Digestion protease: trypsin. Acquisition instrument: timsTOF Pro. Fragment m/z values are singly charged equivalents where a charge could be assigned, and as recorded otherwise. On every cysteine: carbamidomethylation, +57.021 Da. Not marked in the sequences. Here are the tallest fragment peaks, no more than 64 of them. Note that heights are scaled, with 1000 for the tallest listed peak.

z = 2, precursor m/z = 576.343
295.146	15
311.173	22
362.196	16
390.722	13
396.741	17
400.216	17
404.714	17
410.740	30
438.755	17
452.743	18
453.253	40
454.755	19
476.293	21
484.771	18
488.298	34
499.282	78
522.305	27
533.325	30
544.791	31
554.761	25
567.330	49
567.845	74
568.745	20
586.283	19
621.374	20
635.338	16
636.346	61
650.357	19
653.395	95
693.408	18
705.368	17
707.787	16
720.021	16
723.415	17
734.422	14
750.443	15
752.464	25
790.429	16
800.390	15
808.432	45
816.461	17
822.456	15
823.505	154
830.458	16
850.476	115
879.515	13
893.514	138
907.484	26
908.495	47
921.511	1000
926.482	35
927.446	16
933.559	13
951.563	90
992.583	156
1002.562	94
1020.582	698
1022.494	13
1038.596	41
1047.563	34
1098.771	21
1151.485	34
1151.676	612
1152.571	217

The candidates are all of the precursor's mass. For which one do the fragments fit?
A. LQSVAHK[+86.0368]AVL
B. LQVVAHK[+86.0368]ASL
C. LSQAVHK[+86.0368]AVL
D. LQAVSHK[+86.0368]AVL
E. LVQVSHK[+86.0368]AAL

C

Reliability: fairly high, 90%
Matched peaks:
* 921.511 = b8
* 1020.582 = b9
* 1151.676 = p
* 992.583 = a9
* 823.505 = y7
* 893.514 = a8
* 850.476 = b7
* 653.395 = y5
* 1002.562 = b9-H2O
* 951.563 = y8
* 499.282 = b5
* 636.346 = b6
* 567.330 = p-H2O(2+)
* 1038.596 = y9
* 522.305 = int(AVHK[+86.0368])
* 752.464 = y6
* 311.173 = b3-H2O
* 452.743 = b8-NH3(2+)
* 400.216 = b4